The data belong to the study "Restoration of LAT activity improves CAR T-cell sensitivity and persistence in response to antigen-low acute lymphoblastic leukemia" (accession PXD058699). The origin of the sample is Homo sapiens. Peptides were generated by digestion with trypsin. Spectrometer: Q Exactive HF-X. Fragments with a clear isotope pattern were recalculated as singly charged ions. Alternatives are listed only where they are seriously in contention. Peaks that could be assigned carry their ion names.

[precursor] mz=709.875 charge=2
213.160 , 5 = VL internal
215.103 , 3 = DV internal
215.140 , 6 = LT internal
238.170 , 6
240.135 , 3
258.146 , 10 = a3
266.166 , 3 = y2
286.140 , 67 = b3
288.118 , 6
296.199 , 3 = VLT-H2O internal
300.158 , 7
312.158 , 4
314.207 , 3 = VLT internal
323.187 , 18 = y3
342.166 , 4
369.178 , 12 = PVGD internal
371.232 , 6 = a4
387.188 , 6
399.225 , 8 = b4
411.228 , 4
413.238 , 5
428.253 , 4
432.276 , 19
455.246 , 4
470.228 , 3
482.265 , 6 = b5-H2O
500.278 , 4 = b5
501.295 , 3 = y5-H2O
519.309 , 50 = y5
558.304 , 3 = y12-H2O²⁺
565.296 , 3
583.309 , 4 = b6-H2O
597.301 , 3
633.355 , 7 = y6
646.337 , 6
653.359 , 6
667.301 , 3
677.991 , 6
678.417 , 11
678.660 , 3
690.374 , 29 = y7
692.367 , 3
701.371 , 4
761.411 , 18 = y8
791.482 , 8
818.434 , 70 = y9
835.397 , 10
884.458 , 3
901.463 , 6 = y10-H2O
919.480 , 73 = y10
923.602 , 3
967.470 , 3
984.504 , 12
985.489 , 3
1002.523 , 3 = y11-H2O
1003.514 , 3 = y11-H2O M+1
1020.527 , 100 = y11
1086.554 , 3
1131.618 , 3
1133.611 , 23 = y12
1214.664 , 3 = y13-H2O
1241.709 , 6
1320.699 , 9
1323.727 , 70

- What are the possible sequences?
  ADVLTTGAGNPVGDK[Label:2H(4)]
Estimated probability: 99%
Not ruled out: nothing close

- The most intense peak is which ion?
  At m/z 1020.527: y11, corresponding to the last 11 residues (TTGAGNPVGDK), charge 1+.